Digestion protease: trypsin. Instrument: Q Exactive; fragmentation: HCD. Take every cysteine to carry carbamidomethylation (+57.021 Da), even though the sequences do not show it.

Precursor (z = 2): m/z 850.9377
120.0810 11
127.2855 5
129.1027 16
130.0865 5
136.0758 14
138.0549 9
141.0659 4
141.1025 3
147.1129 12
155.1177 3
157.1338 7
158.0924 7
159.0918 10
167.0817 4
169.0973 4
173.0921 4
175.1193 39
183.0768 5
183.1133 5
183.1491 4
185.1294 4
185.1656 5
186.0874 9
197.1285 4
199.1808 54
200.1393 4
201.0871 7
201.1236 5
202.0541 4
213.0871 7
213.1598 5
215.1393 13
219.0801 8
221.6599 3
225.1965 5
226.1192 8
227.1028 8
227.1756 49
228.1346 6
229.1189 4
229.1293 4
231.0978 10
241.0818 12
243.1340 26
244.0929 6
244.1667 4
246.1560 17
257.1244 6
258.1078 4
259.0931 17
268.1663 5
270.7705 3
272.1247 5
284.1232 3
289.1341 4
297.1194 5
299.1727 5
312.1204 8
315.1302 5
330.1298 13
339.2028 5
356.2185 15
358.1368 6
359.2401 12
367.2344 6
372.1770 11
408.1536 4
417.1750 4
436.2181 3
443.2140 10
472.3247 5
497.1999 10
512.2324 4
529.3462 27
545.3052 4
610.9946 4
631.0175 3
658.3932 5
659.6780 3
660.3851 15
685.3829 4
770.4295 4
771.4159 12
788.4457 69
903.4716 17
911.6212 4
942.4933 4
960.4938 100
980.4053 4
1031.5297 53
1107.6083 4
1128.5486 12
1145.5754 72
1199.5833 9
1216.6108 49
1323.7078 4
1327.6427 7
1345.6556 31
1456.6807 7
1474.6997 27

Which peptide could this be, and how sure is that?
ILEEANAGDQMGILAR
Match probability: 0.99

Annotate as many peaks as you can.
- 157.1338: internal LA-CO
- 158.0924: y1-NH3
- 173.0921: internal EA-CO
- 175.1193: y1
- 183.0768: internal EA-H2O
- 185.1294: internal LA
- 186.0874: internal AN
- 199.1808: a2
- 201.0871: internal EA
- 215.1393: internal LE-CO
- 227.1756: b2
- 229.1293: y2-NH3
- 231.0978: internal EE-CO
- 241.0818: internal EE-H2O
- 243.1340: internal LE
- 244.0929: internal DQ
- 246.1560: y2
- 257.1244: internal ANA
- 259.0931: internal EE
- 297.1194: internal EAN-H2O
- 312.1204: internal EEA-H2O
- 315.1302: internal EAN
- 330.1298: internal EEA
- 356.2185: b3
- 358.1368: internal NAGD
- 359.2401: y3
- 372.1770: internal LEE
- 443.2140: internal LEEA
- 472.3247: y4
- 529.3462: y5
- 660.3851: y6
- 771.4159: y7-NH3
- 788.4457: y7
- 903.4716: y8
- 960.4938: y9
- 1031.5297: y10
- 1128.5486: y11-NH3
- 1145.5754: y11
- 1199.5833: y12-NH3
- 1216.6108: y12
- 1327.6427: y13-H2O
- 1345.6556: y13
- 1456.6807: y14-H2O
- 1474.6997: y14